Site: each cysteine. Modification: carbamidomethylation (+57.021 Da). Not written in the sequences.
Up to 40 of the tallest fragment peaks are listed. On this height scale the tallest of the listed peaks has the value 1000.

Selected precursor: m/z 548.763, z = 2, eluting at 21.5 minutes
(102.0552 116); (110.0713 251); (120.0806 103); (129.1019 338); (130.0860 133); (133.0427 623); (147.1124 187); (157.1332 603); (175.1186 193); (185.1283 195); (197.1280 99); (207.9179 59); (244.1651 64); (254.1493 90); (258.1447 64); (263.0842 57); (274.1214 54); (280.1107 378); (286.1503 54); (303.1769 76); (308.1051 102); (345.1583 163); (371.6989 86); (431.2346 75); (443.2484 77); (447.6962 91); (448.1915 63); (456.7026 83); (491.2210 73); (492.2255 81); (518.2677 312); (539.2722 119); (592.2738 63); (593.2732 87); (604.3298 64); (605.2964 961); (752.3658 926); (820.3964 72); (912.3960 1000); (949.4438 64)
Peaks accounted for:
175.1186 → y1 +R
303.1769 → y2 +Q
431.2346 → y3 +Q
518.2677 → y4 +S
605.2964 → y5 +S
752.3658 → y6 +F
912.3960 → y7 +C
456.7026 → y7++
185.1283 → b2 +AL
345.1583 → b3 +C
492.2255 → b4 +F
286.1503 → y2-NH3
447.6962 → y7-H2O++
448.1915 → y7-NH3++
157.1332 → a2
274.1214 → int. LC
280.1107 → int. CF-CO
308.1051 → int. CF
120.0806 → immonium F
133.0427 → immonium C(cam)
Top candidate: ALCFSSQQR - 0.99
Monoisotopic mass: 1095.5131 Da; Matched intensity: 74%; Cleavages seen: 7 of 8; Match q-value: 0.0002; Precursor neutral mass: 1095.511 Da

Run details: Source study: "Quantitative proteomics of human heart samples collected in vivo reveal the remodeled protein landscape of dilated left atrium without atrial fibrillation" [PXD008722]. Sample organism: Homo sapiens. Conditions of this sample: material: right atrium biopsy; clinical group: mitral valve regurgitation; fraction: 3. Proteolytic enzyme: trypsin. How were the spectra acquired? On Q Exactive, using HCD.